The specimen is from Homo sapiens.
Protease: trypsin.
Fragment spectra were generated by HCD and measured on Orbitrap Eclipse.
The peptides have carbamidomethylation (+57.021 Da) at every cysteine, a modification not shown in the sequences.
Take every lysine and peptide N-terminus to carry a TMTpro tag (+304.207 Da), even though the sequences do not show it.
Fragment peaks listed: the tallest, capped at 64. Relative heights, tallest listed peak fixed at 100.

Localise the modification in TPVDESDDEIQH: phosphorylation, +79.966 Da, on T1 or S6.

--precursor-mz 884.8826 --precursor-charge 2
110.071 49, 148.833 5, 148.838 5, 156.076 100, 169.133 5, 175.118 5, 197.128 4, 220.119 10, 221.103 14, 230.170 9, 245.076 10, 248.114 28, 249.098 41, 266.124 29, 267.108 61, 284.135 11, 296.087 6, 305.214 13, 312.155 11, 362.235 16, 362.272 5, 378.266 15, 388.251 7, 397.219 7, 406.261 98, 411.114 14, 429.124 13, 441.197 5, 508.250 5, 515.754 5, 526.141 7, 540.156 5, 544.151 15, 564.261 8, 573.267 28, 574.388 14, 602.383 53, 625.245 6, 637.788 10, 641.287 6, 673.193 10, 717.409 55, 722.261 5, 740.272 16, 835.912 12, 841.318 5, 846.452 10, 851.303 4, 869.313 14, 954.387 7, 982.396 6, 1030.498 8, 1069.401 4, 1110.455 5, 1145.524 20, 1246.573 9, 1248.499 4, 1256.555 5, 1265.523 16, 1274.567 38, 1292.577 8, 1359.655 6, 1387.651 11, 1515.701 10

The position is S6, as in TPVDES[+79.9663]DDEIQH. A modification at S6 accounts for b1 at 406.261, b3 at 602.383 and b4 at 717.409, whereas one at T1 does not.

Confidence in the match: 0.99
Identified fragments: 110.07 -> immonium H, 156.08 -> y1, 169.13 -> internal-PV-CO, 197.13 -> internal-PV, 245.08 -> internal-DE, 266.12 -> y2-H2O, 267.11 -> y2-NH3, 284.14 -> y2, 305.21 -> intact tag, 312.16 -> internal-PVD, 378.27 -> a1, 397.22 -> y3, 406.26 -> b1, 441.20 -> internal-PVDE, 508.25 -> y4-H2O, 574.39 -> a3, 602.38 -> b3, 641.29 -> y5, 717.41 -> b4, 846.45 -> b5, 1030.50 -> b7-H3PO4, 1069.40 -> y9-H3PO4, 1110.46 -> b7-H2O, 1145.52 -> b8-H3PO4, 1265.52 -> y11-H3PO4, 1274.57 -> b9-H3PO4, 1387.65 -> b10-H3PO4, 1515.70 -> b11-H3PO4